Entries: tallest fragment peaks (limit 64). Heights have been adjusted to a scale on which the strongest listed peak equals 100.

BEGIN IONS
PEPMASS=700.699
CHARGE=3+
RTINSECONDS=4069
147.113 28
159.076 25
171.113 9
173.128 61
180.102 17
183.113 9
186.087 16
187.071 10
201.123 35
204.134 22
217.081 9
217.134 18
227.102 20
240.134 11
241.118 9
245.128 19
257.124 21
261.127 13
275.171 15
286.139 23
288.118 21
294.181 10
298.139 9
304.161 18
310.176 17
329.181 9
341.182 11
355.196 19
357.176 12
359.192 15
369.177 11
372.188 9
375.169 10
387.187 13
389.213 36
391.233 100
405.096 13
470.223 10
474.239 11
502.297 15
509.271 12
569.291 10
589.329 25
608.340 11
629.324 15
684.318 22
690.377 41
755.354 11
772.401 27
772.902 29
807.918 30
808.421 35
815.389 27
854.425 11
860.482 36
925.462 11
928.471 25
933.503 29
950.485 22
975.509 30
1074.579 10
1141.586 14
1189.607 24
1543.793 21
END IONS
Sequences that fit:
#1 VTN[Deamidated]AVAPEKDVDGLTSINAGK (0.98)
PTMs: deamidation on N3
Elemental formula: C89H150N24O34
Calculated mass: 2099.0746 Da
Backbone bonds with an ion: 15 of 20
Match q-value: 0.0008
Order not fixed by the main ion series: V1-T2, N3-A4, P7-K9, G13-L14
Fragment ions: {"173.128": "a2", "690.377": "y7", "860.482": "y9", "389.213": "y4", "201.123": "b2", "808.421": "y16^2 iso1", "807.918": "y16^2", "975.509": "y10", "772.902": "y15^2 iso1", "147.113": "y1", "772.401": "y15^2", "159.076": "internal N[Deamidated]A-CO", "589.329": "y6", "1189.607": "y12", "286.139": "internal N[Deamidated]AV", "204.134": "y2", "684.318": "internal PEKDVD", "950.485": "y19^2", "1543.793": "y15", "288.118": "internal TN[Deamidated]A", "227.102": "internal PE", "355.196": "internal PEK", "186.087": "internal NA", "502.297": "y5", "359.192": "a4", "275.171": "y3", "387.187": "b4", "357.176": "internal N[Deamidated]AVA", "369.177": "b4-H2O", "569.291": "internal PEKDV", "470.223": "internal PEKD", "1074.579": "y11", "187.071": "internal N[Deamidated]A", "183.113": "b2-H2O", "171.113": "internal AV", "217.081": "internal TN[Deamidated]", "372.188": "y4-NH3", "298.139": "b3-H2O"}

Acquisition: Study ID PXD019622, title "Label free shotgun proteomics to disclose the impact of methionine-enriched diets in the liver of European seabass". Material from Dicentrarchus labrax was analysed. Recorded for this sample: material: liver; time: 85 days of feeding. Enzymatic digestion was performed using trypsin. The instrument used was Q Exactive.